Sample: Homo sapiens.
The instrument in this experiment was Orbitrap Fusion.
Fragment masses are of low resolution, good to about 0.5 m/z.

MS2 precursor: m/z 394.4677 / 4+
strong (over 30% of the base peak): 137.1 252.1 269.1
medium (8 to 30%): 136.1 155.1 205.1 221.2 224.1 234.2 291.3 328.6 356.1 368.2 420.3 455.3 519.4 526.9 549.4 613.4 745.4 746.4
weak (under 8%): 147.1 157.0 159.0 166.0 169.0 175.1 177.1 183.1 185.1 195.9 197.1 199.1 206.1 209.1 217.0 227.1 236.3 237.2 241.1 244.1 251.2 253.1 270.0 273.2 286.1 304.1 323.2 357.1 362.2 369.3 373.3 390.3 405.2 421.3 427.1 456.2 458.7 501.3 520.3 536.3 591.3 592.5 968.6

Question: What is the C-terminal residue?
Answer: Lysine [K].

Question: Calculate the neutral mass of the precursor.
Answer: 1573.842 Da [(m/z − 1.00728) × 4].

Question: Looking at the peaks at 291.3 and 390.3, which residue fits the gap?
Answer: The interval measures 99.0 and matches valine (V), residue mass 99.1.

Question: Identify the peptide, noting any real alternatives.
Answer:
- FGVSSESK[Label:13C(6)15N(2)]PEEVK[Label:13C(6)15N(2)]K[Label:13C(6)15N(2)] 99%

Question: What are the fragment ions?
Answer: y1-18 = 137.1, y1 = 155.1, a2 = 177.1, b2 = 205.1, y2-18 = 273.2, b3-18 = 286.1, y2 = 291.3, y3 = 390.3, b9-18(2+) = 455.3, y4-18 = 501.3, y4 = 519.4, y4 M+1 = 520.3, y9(2+) = 549.4, y6 = 745.4, y6 M+1 = 746.4, y8 = 968.6

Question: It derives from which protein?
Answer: Nuclear pore complex protein Nup153 (NUP153, P49790), residues 961 to 974.

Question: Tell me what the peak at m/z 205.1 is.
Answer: m/z 205.1 represents b2, namely the first 2 residues (FG), charge 1+.

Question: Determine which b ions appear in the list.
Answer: b2.